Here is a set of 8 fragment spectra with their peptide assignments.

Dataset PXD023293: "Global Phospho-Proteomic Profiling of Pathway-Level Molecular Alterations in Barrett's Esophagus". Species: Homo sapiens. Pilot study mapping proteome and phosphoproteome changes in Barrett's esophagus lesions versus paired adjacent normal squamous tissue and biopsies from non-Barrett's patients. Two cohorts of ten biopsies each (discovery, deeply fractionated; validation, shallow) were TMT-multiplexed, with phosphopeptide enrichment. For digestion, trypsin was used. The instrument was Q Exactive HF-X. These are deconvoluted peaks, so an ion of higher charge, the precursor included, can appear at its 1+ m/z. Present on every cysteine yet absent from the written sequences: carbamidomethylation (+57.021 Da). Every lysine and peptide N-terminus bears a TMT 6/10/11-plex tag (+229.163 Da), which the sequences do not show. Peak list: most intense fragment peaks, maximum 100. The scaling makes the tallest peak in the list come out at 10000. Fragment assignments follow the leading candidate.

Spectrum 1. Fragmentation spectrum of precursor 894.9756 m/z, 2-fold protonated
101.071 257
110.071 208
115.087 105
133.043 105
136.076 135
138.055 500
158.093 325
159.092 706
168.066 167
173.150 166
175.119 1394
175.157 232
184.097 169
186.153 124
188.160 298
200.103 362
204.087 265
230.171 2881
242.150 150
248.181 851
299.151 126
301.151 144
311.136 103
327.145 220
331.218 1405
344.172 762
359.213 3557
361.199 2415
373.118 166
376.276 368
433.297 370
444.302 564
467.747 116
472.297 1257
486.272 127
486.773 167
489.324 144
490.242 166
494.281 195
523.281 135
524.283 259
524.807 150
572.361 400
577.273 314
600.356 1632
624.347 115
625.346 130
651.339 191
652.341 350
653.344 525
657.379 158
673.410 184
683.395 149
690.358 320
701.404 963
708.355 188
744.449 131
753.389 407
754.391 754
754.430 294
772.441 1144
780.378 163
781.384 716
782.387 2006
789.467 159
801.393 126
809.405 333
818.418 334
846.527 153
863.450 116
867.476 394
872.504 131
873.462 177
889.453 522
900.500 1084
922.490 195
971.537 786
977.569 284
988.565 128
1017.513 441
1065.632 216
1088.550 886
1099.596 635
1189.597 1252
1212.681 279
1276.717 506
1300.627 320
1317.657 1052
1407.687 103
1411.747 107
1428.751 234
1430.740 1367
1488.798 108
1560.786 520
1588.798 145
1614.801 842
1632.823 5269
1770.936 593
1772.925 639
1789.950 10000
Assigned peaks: imm. Q 101.071 | y1-17 158.093 | imm. W 159.092 | y1 175.119 | internal AQ 200.103 | cleaved tag 230.171 | internal LQ 242.150 | internal QTA 301.151 | a1 331.218 | y2-17 344.172 | b1 359.213 | y2 361.199 | a2 444.302 | b2 472.297 | y3 490.242 | a3 572.361 | y4 577.273 | b3 600.356 | a4 673.410 | b4-18 683.395 | y5 690.358 | b4 701.404 | a5 744.449 | b5-18 754.430 | b5 772.441 | y6-17 801.393 | y6 818.418 | a6 872.504 | y7 889.453 | b6 900.500 | b7 971.537 | y8 1017.513 | y9 1088.550 | b8 1099.596 | y10 1189.597 | b9 1212.681 | y11-17 1300.627 | y11 1317.657 | b11 1428.751 | y12 1430.740
Best match: ELQTAQAQLSEWR [confident]
Protein's organism: Homo sapiens | Measured neutral mass: 1787.937 Da | Order not shown by the fragments: none

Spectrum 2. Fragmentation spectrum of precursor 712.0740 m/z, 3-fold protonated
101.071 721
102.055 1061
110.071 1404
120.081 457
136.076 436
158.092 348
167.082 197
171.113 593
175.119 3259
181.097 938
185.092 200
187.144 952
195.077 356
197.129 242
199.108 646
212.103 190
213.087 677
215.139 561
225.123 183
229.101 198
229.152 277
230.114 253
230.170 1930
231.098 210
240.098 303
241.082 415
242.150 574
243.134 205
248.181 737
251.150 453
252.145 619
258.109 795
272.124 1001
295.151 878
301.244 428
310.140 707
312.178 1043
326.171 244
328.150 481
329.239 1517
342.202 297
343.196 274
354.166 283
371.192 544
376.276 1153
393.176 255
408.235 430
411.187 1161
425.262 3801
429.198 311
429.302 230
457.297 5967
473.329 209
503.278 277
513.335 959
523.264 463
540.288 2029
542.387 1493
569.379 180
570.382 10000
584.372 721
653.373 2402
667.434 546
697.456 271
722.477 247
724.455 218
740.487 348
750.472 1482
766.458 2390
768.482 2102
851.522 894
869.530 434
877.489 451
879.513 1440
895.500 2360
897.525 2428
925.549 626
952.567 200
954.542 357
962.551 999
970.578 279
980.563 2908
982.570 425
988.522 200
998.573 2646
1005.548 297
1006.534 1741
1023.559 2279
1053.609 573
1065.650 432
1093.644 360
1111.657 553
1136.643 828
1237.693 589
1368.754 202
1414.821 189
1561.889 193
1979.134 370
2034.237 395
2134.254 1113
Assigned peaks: imm. Q 101.071 | imm. E 102.055 | imm. H 110.071 | y1-17 158.092 | internal PT-28 171.113 | y1 175.119 | internal PT-18 181.097 | internal TL-28 187.144 | internal TL-18 197.129 | internal PT 199.108 | internal TE-18 213.087 | internal TL 215.139 | internal EL-18 225.123 | internal QE-28 230.114 | cleaved tag 230.170 | internal TE 231.098 | internal QE-18 240.098 | internal QL 242.150 | internal EL 243.134 | internal LH 251.150 | internal QE 258.109 | y2-17 295.151 | a1 301.244 | internal PTE-18 310.140 | y2 312.178 | internal PTE 328.150 | b1 329.239 | internal LLD 342.202 | internal TLQ 343.196 | internal LQE 371.192 | y3-17 408.235 | y3 425.262 | internal PTET 429.198 | a2 429.302 | b2 457.297 | y8-18^2 503.278 | y4-17 523.264 | y4 540.288 | a3 542.387 | b3 570.382 | y5 653.373 | b4 667.434 | a5 740.487 | b5-18 750.472 | y6 766.458 | b5 768.482 | a6 869.530 | y7-18 877.489 | b6-18 879.513 | y7 895.500 | b6 897.525 | a7 970.578 | b7 998.573 | y8-18 1005.548 | y8-17 1006.534 | y8 1023.559 | b8-18 1093.644 | b8 1111.657 | y9 1136.643 | y10 1237.693 | b10 1368.754
Best match: VQLPTETLQELLDLHR [confident]
Measured neutral mass: 2133.200 Da | Order not shown by the fragments: none

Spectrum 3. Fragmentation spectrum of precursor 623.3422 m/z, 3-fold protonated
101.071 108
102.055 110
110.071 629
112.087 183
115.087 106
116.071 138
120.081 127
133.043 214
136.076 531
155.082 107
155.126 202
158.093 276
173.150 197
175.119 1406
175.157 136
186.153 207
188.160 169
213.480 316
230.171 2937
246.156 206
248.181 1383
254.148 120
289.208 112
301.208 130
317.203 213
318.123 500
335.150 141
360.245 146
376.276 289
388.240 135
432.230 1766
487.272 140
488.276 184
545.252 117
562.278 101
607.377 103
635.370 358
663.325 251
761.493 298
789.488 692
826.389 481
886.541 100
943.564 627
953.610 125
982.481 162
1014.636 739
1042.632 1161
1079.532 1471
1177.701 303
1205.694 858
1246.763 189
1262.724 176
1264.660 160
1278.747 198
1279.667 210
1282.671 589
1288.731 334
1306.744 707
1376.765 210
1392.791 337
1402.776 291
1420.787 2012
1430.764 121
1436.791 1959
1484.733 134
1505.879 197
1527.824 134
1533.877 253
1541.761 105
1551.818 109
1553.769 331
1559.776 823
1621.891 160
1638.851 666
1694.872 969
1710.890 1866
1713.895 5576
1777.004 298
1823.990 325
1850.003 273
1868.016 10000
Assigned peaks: imm. R-17 112.087 | imm. C(cam) 133.043 | imm. Y 136.076 | y1-17 158.093 | y1 175.119 | cleaved tag 230.171 | a1 289.208 | b1 317.203 | y2-17 318.123 | y2 335.150 | b2 432.230 | y4-17 545.252 | y4 562.278 | y5 663.325 | a3 761.493 | b3 789.488 | y6 826.389 | b4 886.541 | b5 943.564 | y8 982.481 | a6 1014.636 | b6 1042.632 | y9 1079.532 | a7 1177.701 | b7 1205.694 | a8 1278.747 | b8-18 1288.731 | b8 1306.744 | a9 1392.791 | b9-18 1402.776 | b9 1420.787 | y10 1436.791 | a10 1505.879 | b10 1533.877 | y11 1551.818 | parent 1868.016
Best match: SDKPGVYTNICR [confident]
Protein's organism: Homo sapiens | Measured neutral mass: 1867.005 Da | Order not shown by the fragments: none

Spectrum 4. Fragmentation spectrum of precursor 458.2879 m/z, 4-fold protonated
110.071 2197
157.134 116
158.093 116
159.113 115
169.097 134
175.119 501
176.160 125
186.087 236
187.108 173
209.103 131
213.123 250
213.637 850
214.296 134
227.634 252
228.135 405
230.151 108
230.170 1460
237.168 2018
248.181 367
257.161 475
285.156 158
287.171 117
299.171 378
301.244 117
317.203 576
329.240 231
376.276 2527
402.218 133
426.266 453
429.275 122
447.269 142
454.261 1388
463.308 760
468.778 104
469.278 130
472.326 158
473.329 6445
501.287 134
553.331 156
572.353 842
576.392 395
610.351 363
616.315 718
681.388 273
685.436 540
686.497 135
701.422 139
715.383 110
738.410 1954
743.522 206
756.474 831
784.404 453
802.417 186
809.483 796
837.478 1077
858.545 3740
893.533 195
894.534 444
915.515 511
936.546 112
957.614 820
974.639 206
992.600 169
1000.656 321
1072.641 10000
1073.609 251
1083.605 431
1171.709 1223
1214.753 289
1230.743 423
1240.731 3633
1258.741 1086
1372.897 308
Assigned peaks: internal VS-28 159.113 | internal VS-18 169.097 | internal VS 187.108 | cleaved tag 230.170 | y2^2 237.168 | a1 301.244 | b1 329.240 | y1 376.276 | y2 473.329 | b2 686.497 | b3 743.522 | b4 858.545 | b5 957.614 | b6 1072.641 | b7 1171.709 | a8 1230.743 | b8-18 1240.731 | b8 1258.741
Best match: VKGDVDVSVPK [confident]
Protein's organism: Homo sapiens | Measured neutral mass: 1829.122 Da | Order not shown by the fragments: none

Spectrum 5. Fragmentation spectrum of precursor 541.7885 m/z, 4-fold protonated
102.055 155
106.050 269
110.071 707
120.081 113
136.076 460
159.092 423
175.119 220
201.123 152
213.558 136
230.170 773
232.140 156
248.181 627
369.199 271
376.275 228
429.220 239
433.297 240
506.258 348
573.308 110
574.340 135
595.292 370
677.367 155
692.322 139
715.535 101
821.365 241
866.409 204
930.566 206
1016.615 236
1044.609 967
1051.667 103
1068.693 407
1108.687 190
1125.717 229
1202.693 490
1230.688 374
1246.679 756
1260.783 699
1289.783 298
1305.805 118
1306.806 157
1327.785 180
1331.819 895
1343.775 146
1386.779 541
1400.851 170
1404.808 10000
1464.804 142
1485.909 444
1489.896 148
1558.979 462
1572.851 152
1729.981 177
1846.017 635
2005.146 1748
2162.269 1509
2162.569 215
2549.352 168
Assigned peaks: imm. E 102.055 | imm. H 110.071 | imm. W 159.092 | y1 175.119 | cleaved tag 230.170 | y2 232.140 | y3 369.199 | y4 506.258 | b3 573.308 | y6 692.322 | y7 821.365 | b4 930.566 | a5 1016.615 | b5 1044.609 | a6 1202.693 | b6 1230.688 | b7 1343.775
Best match: EVDKNWLEGEHHGR [probable]
Protein's organism: Homo sapiens | Measured neutral mass: 2163.125 Da | Order not shown by the fragments: E1-D3, G9-E10

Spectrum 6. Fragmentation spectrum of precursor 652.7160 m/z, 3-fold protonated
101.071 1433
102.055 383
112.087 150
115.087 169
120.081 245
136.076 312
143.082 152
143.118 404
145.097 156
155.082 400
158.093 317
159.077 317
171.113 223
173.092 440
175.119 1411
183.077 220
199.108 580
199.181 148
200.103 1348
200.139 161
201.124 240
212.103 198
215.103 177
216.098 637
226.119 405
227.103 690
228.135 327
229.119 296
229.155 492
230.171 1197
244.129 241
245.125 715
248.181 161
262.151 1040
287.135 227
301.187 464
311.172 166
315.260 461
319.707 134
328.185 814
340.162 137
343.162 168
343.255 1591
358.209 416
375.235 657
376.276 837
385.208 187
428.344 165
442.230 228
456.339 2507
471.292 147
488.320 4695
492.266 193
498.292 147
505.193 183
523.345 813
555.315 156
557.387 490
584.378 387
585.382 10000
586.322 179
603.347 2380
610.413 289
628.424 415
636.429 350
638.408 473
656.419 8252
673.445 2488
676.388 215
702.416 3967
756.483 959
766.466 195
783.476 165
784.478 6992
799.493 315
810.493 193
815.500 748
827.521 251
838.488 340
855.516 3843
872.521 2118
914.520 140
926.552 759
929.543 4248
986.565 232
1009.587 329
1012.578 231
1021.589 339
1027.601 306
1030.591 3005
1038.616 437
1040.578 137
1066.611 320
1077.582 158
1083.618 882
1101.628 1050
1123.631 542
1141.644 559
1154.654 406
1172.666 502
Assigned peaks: imm. Q 101.071 | imm. E 102.055 | imm. R-17 112.087 | internal AA-28 115.087 | internal AA 143.082 | internal GI-28 143.118 | internal AT-28 145.097 | internal AT-18 155.082 | y1-17 158.093 | internal TG 159.077 | internal GI 171.113 | internal AT 173.092 | y1 175.119 | internal AQ 200.103 | internal LS 201.124 | internal VD 215.103 | internal TGG 216.098 | internal AAT-18 226.119 | internal GGI 228.135 | internal DL 229.119 | cleaved tag 230.171 | internal AAT 244.129 | y2-17 245.125 | y2 262.151 | internal ATGG 287.135 | a1 315.260 | internal IVD 328.185 | b1 343.255 | y3-17 358.209 | y3 375.235 | internal GIVD 385.208 | a2 428.344 | internal LEAQ 442.230 | b2 456.339 | y4-17 471.292 | y4 488.320 | a3 557.387 | b3 585.382 | y5-17 586.322 | y5 603.347 | a4 628.424 | b4-18 638.408 | b4 656.419 | y6 702.416 | a5 756.483 | b5-18 766.466 | b5 784.478 | y7 815.500 | a6 827.521 | b6-17 838.488 | b6 855.516 | y8 872.521 | b7 926.552 | y9 929.543 | b8-18 1009.587 | y10-18 1012.578 | b8 1027.601 | y10 1030.591 | b9-18 1066.611 | y11-18 1083.618 | y11 1101.628 | b10-18 1123.631 | b10 1141.644 | y12-18 1154.654 | y12 1172.666
Best match: LLEAQAATGGIVDLLSR [confident]
Protein's organism: Homo sapiens | Measured neutral mass: 1955.126 Da | Order not shown by the fragments: none

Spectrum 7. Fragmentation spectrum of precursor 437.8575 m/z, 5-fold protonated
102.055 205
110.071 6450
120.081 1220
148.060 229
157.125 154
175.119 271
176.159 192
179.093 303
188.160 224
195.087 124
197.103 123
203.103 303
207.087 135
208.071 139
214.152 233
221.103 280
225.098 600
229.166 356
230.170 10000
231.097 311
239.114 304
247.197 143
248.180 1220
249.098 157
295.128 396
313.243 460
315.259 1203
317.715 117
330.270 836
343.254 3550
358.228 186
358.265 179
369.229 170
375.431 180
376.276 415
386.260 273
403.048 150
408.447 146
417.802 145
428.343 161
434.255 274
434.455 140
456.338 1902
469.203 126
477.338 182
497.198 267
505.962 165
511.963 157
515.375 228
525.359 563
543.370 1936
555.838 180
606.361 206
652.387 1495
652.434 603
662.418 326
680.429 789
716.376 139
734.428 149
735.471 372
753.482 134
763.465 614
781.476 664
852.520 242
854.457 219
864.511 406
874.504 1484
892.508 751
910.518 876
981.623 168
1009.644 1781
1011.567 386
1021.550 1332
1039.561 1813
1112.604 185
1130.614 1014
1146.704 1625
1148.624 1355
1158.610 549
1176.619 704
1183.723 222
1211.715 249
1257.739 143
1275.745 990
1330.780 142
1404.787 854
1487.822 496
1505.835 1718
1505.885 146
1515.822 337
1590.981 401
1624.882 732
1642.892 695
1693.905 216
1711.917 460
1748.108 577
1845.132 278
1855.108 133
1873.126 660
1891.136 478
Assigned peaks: imm. E 102.055 | imm. H 110.071 | imm. F 120.081 | y1 148.060 | internal SH-28 197.103 | internal TE-28 203.103 | internal SH-18 207.087 | internal HT-18 221.103 | internal SH 225.098 | cleaved tag 230.170 | internal TE 231.097 | internal HT 239.114 | y2 295.128 | a1 315.259 | b1 343.254 | a2 428.343 | parent-18^5 434.255 | parent-17^5 434.455 | b2 456.338 | internal HTEE 497.198 | b9^3 511.963 | a3 515.375 | b3-18 525.359 | b3 543.370 | y3 652.387 | a4 652.434 | b4-18 662.418 | b4 680.429 | a5 753.482 | b5-18 763.465 | b5 781.476 | b6-18 892.508 | b6 910.518 | internal EHKK 981.623 | y4 1009.644 | a7 1011.567 | b7-18 1021.550 | b7 1039.561 | y5 1146.704 | a8 1148.624 | b8-18 1158.610 | b8 1176.619 | y6-18 1257.739 | y6 1275.745 | y7 1404.787 | y8-18 1487.822 | y8 1505.835 | y9-18 1624.882 | y9 1642.892 | y10-18 1711.917 | b10-18 1873.126 | b10 1891.136
Best match: ILSHTEEHKKFE [confident]
Protein's organism: Homo sapiens | Measured neutral mass: 2184.251 Da | Order not shown by the fragments: none

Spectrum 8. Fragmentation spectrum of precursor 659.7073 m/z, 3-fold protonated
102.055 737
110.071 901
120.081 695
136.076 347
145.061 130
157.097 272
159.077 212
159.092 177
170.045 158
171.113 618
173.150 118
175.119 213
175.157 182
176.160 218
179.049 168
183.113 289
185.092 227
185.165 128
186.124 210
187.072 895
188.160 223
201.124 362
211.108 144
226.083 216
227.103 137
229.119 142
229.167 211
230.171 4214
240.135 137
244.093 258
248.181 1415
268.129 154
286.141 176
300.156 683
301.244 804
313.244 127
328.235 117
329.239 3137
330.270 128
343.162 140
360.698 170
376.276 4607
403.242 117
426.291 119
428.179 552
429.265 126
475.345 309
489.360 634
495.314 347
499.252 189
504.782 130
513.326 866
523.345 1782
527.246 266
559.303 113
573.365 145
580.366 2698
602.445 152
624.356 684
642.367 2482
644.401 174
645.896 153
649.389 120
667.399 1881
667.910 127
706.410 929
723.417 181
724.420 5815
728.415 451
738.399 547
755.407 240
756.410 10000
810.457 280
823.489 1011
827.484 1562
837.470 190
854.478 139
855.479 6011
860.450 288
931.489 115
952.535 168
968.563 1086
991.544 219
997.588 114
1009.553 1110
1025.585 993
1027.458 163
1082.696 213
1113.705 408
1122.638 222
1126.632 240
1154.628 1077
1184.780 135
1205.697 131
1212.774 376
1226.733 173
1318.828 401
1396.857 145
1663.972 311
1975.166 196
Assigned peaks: imm. E 102.055 | imm. F 120.081 | internal GS 145.061 | internal VG 157.097 | internal GE-28 159.077 | internal LG 171.113 | internal PS 185.092 | internal GE 187.072 | internal EV-28 201.124 | internal EV-18 211.108 | internal EN-18 226.083 | internal EV 229.119 | cleaved tag 230.171 | internal EN 244.093 | internal GEV-18 268.129 | internal GEV 286.141 | internal LGE 300.156 | a1 301.244 | b1 329.239 | internal ENV 343.162 | y1 376.276 | y6-18^2 403.242 | b2 426.291 | internal PSEN 428.179 | b3-18 495.314 | b3 513.326 | y2 523.345 | internal PSENV 527.246 | y3 580.366 | b4-18 624.356 | b4 642.367 | y4-18 649.389 | y4 667.399 | y5-18 706.410 | y5 724.420 | a5 728.415 | b5-18 738.399 | b5 756.410 | y6 823.489 | a6 827.484 | b6-18 837.470 | b6 855.479 | y7 952.535 | b7 968.563 | y8-18 991.544 | a8 997.588 | y8 1009.553 | b8 1025.585 | y9 1122.638 | a9 1126.632 | b9 1154.628
Best match: VPSENVLGEVGSGFK [confident]
Protein's organism: Homo sapiens | Measured neutral mass: 1976.100 Da | Order not shown by the fragments: none